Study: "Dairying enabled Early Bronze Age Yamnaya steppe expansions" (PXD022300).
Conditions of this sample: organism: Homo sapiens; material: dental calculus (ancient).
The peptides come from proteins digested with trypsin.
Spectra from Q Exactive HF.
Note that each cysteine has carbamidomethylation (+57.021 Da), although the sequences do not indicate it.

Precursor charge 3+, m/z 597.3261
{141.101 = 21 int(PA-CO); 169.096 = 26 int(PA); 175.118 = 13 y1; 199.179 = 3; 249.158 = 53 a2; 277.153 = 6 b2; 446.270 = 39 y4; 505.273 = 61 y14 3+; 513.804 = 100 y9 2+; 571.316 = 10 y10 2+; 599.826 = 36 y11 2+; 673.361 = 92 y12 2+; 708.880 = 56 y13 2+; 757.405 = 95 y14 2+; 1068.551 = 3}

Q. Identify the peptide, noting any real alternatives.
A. IYPAFGN(deam)LVPRDIASR
Confidence in the match: high, 98%
Could also be: n/a